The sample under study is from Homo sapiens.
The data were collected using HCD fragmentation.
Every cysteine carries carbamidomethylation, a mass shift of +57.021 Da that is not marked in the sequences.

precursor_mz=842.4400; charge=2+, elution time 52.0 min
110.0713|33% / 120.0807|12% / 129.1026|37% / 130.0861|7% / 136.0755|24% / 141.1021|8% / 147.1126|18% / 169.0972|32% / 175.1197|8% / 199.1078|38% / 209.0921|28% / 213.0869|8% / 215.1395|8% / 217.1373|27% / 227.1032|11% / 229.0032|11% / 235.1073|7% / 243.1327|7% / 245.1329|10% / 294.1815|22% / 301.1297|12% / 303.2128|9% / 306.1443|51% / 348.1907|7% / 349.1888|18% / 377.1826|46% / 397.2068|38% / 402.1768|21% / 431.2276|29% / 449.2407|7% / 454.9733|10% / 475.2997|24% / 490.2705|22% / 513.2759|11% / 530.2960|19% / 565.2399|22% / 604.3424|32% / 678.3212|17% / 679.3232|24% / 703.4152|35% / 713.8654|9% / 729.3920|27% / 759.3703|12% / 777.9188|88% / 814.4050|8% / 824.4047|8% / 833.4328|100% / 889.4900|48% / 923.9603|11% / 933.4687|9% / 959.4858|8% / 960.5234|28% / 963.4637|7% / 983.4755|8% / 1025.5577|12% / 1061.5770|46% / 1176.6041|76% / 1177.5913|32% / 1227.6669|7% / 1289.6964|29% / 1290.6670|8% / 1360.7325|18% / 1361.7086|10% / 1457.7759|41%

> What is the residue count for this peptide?
The peptide has 15 residues.

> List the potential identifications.
EPPALDTAWVEATRK
Confidence in the match: 99%
Not ruled out: nothing close

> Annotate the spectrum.
129.10 is y1-H2O, 130.09 is y1-NH3, 141.10 is internal-PA-CO, 147.11 is y1, 169.10 is internal-PA, 199.11 is a2, 209.09 is b2-H2O, 227.10 is b2, 303.21 is y2, 306.14 is b3-H2O, 377.18 is b4-H2O, 397.21 is internal-PALD, 475.30 is y4, 490.27 is b5-H2O, 604.34 is y5, 703.42 is y6, 729.39 is y13++, 777.92 is y14++, 833.43 is parent-H2O++, 889.49 is y7, 960.52 is y8, 963.46 is b9-H2O, 1061.58 is y9, 1176.60 is y10, 1289.70 is y11, 1360.73 is y12, 1457.78 is y13

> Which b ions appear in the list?
b2.

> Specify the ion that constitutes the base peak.
Identity of m/z 833.4328: parent-H2O++ - the whole peptide after loss of water.

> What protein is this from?
COP9 signalosome complex subunit 1 (GPS1, Q13098), residues 122 to 136.